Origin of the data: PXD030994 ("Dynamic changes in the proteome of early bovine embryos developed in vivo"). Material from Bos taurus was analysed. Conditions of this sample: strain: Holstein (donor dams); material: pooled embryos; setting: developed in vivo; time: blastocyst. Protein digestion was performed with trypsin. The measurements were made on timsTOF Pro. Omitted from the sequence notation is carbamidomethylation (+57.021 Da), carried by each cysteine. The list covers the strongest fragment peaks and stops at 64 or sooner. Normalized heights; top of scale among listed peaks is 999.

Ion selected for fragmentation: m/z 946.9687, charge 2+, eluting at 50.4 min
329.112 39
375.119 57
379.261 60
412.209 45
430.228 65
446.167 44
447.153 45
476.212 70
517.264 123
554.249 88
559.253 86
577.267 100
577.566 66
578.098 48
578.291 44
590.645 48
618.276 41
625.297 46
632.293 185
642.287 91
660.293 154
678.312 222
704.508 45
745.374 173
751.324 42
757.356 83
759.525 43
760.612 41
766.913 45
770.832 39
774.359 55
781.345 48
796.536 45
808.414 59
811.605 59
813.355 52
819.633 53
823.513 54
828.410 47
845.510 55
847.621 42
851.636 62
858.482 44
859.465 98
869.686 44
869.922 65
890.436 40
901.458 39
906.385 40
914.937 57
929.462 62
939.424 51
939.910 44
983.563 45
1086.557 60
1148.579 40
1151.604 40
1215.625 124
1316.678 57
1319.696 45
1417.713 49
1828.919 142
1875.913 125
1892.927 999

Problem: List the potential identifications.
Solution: IM[Oxidation]SQTTPM[Oxidation]LILDQGNAK
Estimated confidence: high

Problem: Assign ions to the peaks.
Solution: {"517.264": "y5", "632.293": "y6", "745.374": "y7", "858.482": "y8", "1215.625": "y11", "1316.678": "y12", "1417.713": "y13", "890.436": "y16++", "476.212": "b4", "577.267": "b5", "678.312": "b6", "1148.579": "b10", "808.414": "y15-NH3++", "559.253": "b5-H2O", "660.293": "b6-H2O", "757.356": "b7-H2O", "1892.927": "prec"}